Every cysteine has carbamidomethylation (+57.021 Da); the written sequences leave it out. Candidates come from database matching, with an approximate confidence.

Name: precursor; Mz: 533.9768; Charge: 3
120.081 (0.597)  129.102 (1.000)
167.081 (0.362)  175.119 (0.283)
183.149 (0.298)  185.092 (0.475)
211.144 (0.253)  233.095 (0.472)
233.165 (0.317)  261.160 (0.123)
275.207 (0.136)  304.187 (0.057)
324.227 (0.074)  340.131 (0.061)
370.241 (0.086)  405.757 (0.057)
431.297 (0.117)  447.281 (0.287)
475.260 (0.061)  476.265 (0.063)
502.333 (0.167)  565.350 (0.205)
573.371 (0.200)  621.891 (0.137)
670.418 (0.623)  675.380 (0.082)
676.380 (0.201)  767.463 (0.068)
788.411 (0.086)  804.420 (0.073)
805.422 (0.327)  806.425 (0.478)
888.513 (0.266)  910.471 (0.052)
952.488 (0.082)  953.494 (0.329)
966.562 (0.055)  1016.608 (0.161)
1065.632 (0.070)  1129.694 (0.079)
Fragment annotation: y2 +KK (275.207), y4 +GV (431.297), y5 +A (502.333), y6 +A (573.371), y9 +SEV (888.513), y10 +K (1016.608), y11 +L (1129.694), y11²⁺ (565.350), y12²⁺ +L (621.891), y13²⁺ +P (670.418), y13³⁺ (447.281), y1-H2O (129.102), b3-H2O (340.131), b8-H2O (910.471), a2 (233.095), internal PLL (324.227)
First choice: EMPLLKSEVAAGVKK [firm]
Modified residues: none; Formula: C71H126N18O21S; Monoisotopic mass: 1598.9066 Da; Bonds covered: 9 of 14; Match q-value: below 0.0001; Source protein: Exosome complex component 10 (EXOSC10, Q01780); Residues: 578-592; Measured neutral mass: 1598.909 Da

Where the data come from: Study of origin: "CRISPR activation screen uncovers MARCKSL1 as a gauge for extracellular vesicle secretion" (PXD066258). Derived from Homo sapiens. The study asks how cells balance plasma membrane budding and late endosome fusion in extracellular vesicle release, following up a CRISPRa screen that identified MARCKSL1 as a regulator of CD63 surface display. These runs are gel bands from TurboID proximity biotinylation pull-downs used to find MARCKSL1 interaction partners in human cells. For digestion, trypsin was used. Note that fragmentation was by HCD.